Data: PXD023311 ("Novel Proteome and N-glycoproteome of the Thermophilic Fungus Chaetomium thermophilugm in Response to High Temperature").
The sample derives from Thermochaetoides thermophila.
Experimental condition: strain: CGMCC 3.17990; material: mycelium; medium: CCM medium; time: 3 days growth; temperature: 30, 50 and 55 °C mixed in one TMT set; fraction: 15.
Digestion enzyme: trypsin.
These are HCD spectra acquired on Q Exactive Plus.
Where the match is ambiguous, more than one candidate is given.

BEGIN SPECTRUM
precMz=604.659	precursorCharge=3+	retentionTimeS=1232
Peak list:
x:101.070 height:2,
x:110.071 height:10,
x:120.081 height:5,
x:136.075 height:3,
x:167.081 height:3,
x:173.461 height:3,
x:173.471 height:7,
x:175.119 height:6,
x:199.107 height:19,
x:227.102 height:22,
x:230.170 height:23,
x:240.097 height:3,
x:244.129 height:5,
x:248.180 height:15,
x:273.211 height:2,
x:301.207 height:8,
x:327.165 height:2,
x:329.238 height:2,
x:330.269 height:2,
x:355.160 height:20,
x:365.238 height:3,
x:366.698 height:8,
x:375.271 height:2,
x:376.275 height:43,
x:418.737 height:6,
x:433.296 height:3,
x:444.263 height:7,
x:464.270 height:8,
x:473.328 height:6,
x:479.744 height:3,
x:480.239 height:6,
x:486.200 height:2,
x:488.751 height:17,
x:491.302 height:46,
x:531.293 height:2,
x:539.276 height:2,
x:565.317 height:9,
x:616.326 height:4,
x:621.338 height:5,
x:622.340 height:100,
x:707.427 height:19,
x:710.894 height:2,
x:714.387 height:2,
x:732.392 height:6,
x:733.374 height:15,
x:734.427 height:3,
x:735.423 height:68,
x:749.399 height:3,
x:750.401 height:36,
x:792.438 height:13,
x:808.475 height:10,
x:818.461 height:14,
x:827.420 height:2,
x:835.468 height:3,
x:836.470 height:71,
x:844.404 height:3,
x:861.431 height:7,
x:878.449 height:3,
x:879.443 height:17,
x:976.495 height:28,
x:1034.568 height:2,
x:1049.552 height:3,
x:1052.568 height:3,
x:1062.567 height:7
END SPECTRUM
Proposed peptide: [+229.1629]-AYTGLTPEQMDK[+229.1629], probability 0.99
Mods: a TMT 6/10/11-plex tag on the N-terminus and a TMT 6/10/11-plex tag on K12
Elemental formula: C74[13C]8H132N16[15N]2O25S
Theoretical neutral mass: 1810.9541 Da
Explained intensity: 82%
Backbone bonds with an ion: 10 of 11
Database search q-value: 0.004
Protein: Aspartate aminotransferase (CTHT_0000600, G0RYU4)
Specificity: one end was not made by the enzyme
Order taken from the database: Q9-M10
Peak annotations: 376.275 = y1, 491.302 = y2, 750.401 = y4, 879.443 = y5, 976.495 = y6, 488.751 = y6^2, 539.276 = y7^2, 301.207 = b1, 464.270 = b2, 565.317 = b3, 622.340 = b4, 735.423 = b5, 836.470 = b6, 1062.567 = b8, 732.392 = y4-18, 733.374 = y4-17, 366.698 = y4-18^2, 861.431 = y5-18, 479.744 = y6-18^2, 480.239 = y6-17^2, 818.461 = b6-18, 273.211 = a1, 707.427 = a5, 808.475 = a6, 1034.568 = a8, 199.107 = internal-TP, 227.102 = internal-PE, 355.160 = internal-PEQ, 486.200 = internal-PEQM, 101.070 = Imm-Q, 136.075 = Imm-Y, 230.170 = cleaved tag